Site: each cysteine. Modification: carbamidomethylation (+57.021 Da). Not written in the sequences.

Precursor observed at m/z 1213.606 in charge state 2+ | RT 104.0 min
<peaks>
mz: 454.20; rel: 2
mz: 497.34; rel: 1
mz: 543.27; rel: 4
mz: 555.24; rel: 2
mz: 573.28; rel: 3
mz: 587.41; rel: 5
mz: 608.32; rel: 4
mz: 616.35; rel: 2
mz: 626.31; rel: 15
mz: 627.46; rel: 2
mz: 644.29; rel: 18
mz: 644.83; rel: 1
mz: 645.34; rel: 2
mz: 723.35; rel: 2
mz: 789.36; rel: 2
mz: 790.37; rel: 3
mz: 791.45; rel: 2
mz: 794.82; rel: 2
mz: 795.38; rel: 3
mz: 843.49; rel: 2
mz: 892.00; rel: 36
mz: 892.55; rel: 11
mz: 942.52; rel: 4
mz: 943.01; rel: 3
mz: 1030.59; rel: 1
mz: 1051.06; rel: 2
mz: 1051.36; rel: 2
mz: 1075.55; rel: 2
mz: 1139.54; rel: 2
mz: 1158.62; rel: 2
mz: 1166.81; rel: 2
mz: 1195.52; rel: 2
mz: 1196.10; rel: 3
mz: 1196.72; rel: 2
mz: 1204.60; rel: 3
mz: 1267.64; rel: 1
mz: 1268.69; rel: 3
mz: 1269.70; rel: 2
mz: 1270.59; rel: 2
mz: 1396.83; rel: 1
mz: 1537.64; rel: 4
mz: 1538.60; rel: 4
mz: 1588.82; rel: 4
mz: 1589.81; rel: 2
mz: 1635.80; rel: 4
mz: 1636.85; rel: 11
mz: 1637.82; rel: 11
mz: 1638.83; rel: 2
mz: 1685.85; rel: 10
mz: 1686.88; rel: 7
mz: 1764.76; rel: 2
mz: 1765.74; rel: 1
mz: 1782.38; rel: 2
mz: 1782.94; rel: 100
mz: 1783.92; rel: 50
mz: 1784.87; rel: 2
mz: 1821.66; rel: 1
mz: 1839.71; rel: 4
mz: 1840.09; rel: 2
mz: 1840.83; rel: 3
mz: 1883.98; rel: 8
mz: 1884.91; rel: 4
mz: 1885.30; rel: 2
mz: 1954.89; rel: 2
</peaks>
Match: EEAAAATPPPPVEYSESLPMLVK [strong]
Modified residues: none
Chemical formula: C109H172N24O36S
Calculated monoisotopic mass: 2425.2087 Da
Matched intensity: 70%
Cleavages seen: 5 of 22
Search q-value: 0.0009
Precursor neutral mass: 2425.197 Da
Specificity: one end was not made by the enzyme
Order not fixed by the main ion series: E1-A6, P10-L18, P19-K23
Assignments: 587.41 y5; 1588.82 y14; 795.38 y14++; 1685.85 y15 +P; 1782.94 y16 +P; 892.00 y16++; 1883.98 y17 +T; 942.52 y17++; 543.27 b6; 644.29 b7 +T; 1839.71 b18; 454.20 b5-H2O; 626.31 b7-H2O; 723.35 b8-H2O; 1204.60 p-H2O++; 627.46 b7-H2O 13C; 1589.81 y14 13C; 1686.88 y15 13C; 1783.92 y16 13C; 1884.91 y17 13C

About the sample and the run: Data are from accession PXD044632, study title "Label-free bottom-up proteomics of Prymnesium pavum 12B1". The sample originates from Prymnesium parvum. Recorded for this sample: strain: 12B1; material: lyophilized cell pellet; extract: tryptic peptides (urea/SDS lysate). Proteolysis: trypsin. MS instrument: Orbitrap Fusion | fragmentation: CID. Expect fragment mass errors of up to 0.5 m/z.